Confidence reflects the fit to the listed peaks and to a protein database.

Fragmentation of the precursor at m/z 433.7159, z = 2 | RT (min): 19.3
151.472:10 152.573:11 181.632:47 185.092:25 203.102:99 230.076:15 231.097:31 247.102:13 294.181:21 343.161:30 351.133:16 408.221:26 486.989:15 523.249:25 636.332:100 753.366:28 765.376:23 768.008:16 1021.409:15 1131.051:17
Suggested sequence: TELDNFK
Estimated confidence: 99%
Runners-up: none
Mods: none; Formula: C38H59N9O14; Theoretical neutral mass: 865.4181 Da; Matched intensity: 63%; Cleavages seen: 5 of 6; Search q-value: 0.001; From protein: Vacuolar transporter chaperone complex subunit 2 (VTC2, P43585); Taxon: Saccharomyces cerevisiae; Peptide ends: one end was not made by the enzyme; Order not fixed by the main ion series: F6-K7
Identified fragments:
* 636.332 = y5
* 203.102 = a2
* 231.097 = b2
* 343.161 = internal LDN
* 408.221 = y3
* 523.249 = y4
* 765.376 = y6
* 294.181 = y2
* 230.076 = internal DN

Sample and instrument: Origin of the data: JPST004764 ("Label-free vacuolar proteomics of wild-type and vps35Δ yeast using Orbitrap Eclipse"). The sample material stems from Saccharomyces cerevisiae. The sample: strain: BY4741; material: isolated vacuoles; genotype: wild type; time: stationary phase. The proteins had been digested by trypsin. Fragmentation was carried out by HCD, with Orbitrap Eclipse as the instrument.